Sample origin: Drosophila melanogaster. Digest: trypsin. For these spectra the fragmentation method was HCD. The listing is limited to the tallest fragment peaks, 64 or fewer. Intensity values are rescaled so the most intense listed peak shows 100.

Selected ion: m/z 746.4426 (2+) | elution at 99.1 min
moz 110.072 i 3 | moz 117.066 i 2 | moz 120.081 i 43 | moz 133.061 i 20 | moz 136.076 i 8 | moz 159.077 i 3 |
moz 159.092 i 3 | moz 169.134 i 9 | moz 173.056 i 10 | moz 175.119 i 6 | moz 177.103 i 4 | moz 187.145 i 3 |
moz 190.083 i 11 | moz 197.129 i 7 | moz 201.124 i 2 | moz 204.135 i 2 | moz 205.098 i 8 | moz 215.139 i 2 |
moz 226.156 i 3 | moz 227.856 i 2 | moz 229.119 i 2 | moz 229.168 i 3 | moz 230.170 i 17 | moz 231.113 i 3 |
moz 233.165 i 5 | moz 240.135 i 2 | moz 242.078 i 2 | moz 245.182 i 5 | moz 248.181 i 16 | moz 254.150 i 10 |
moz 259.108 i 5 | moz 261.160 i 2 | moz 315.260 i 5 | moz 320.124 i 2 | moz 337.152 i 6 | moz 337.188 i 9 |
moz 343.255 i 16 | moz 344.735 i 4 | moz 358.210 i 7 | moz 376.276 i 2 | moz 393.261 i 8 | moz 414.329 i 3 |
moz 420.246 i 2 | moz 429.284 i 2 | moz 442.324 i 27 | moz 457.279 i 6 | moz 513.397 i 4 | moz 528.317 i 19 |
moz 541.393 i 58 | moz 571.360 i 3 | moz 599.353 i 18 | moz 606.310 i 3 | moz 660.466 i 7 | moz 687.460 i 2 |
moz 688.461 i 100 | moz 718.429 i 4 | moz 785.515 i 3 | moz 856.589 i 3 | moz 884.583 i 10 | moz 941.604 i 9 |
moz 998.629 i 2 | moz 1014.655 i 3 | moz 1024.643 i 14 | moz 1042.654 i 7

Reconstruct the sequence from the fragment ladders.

From precursor m/z 746.4426 and charge 2+, the neutral mass comes to 1490.871 Da.

y ions, from the C-terminus, starting at water plus a proton (19.018):
y1 133.061: +114.043 = N
y2 190.083: +57.022 = G
y3 337.152: +147.069 = F
Subtracting the last y ion from MH+: 1154.73 = a gap, left open

b series from the N-terminal end, starting value H+ (1.007):
b1 343.255: +342.248 = L/I with the terminal +229.16
b2 442.324: +99.069 = V
b3 541.393: +99.069 = V
b4 688.461: +147.068 = F
b5 785.515: +97.054 = P
b6 884.583: +99.068 = V
b7 941.604: +57.021 = G
b8 1042.654: +101.050 = T

Between the cleavages of b 1042.654 and y 337.152, by the precursor mass: 113.08 = L/I

It matches [TMT6plex]-IVVFPVGTIFGN, which is 1490.870 Da by calculation. The masses do not tell L from I, so that choice is not read from the ladders.

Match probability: 0.99
Peak identities: 120.081 immonium F, 133.061 y1, 159.077 internal GT, 169.134 internal PV-CO, 173.056 y2-NH3, 177.103 internal FG-CO, 187.145 internal TI-CO, 190.083 y2, 197.129 internal PV, 205.098 internal FG, 215.139 internal TI, 230.170 intact tag, 233.165 internal IF-CO, 254.150 internal PVG, 261.160 internal IF, 315.260 a1, 320.124 y3-NH3, 337.152 y3, 343.255 b1, 414.329 a2, 442.324 b2, 513.397 a3, 541.393 b3, 660.466 a4, 688.461 b4, 785.515 b5, 856.589 a6, 884.583 b6, 941.604 b7, 1014.655 a8, 1024.643 b8-H2O, 1042.654 b8